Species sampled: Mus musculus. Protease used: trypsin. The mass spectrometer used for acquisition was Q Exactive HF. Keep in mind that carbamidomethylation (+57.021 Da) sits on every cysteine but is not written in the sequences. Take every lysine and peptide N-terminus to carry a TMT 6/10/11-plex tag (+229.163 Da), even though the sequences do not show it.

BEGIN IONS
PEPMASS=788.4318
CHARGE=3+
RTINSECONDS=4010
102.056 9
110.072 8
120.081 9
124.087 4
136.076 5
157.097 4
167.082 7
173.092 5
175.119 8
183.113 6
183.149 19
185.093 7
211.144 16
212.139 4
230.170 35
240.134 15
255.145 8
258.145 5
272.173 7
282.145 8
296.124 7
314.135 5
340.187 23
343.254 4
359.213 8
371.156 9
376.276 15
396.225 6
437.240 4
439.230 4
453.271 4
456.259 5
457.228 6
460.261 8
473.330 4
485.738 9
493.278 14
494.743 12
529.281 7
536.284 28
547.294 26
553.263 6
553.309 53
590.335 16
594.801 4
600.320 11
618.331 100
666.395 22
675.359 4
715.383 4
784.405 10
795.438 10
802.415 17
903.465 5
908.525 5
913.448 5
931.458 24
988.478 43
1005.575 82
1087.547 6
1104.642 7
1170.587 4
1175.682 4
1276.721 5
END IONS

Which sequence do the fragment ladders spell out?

With a charge of 3+, the precursor at m/z 788.4318 amounts to 2362.274 Da as a neutral molecule.

The y-ion series, read from the C-terminus, with a start of 19.018 (water plus a proton):
y1 175.119: +156.101 = R
y2 272.173: +97.054 = P
y4 456.259: +184.086 = a gap that could be P + S
y5 553.309: +97.050 = P
y6 666.395: +113.086 = L/I
y7 795.438: +129.043 = E
y8 908.525: +113.087 = L/I
y9 1005.575: +97.050 = P
y10 1104.642: +99.067 = V
y11 1175.682: +71.040 = A
y12 1276.721: +101.039 = T
Gap from the last y ion to MH+: 1086.56 = an unread stretch

Reading from the N-terminal end, the b series starts at a proton (1.007):
b1 359.213: +358.206 = E with the terminal +229.16
b2 460.261: +101.048 = T
b3 547.294: +87.033 = S
b4 618.331: +71.037 = A
b5 715.383: +97.052 = P
b6 802.415: +87.032 = S
b7 931.458: +129.043 = E
b8 988.478: +57.020 = G
b9 1087.547: +99.069 = V

These singly charged ions give only part of the sequence: ETSAPSEGVTAVPLELP<184.086>PR. Leu and Ile weigh the same, so both are written L.

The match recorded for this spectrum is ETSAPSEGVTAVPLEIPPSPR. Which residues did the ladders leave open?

The gap of 184.086 is PS, calculated 184.085.
The whole peptide comes to 2362.258 Da, against 2362.274 measured.

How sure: 99%
Ion assignments:
* 102.056 = imm E
* 157.097 = int. GV
* 167.082 = int. PS-18
* 173.092 = int. TA
* 175.119 = y1
* 183.149 = int. PL-28
* 185.093 = int. PS
* 211.144 = int. PL
* 230.170 = intact tag
* 240.134 = int. GVT-18
* 255.145 = y2-17
* 258.145 = int. GVT
* 272.173 = y2
* 282.145 = int. PPS
* 296.124 = int. PSE-18
* 314.135 = int. PSE
* 340.187 = int. PLE
* 359.213 = b1
* 371.156 = int. PSEG
* 437.240 = int. EIPP
* 439.230 = y4-17
* 453.271 = int. PLEI
* 456.259 = y4
* 460.261 = b2
* 529.281 = b3-18
* 536.284 = y5-17
* 547.294 = b3
* 553.309 = y5
* 590.335 = a4
* 600.320 = b4-18
* 618.331 = b4
* 666.395 = y6
* 715.383 = b5
* 784.405 = b6-18
* 795.438 = y7
* 802.415 = b6
* 903.465 = a7
* 908.525 = y8
* 913.448 = b7-18
* 931.458 = b7
* 988.478 = b8
* 1005.575 = y9
* 1087.547 = b9
* 1104.642 = y10
* 1170.587 = b10-18
* 1175.682 = y11
* 1276.721 = y12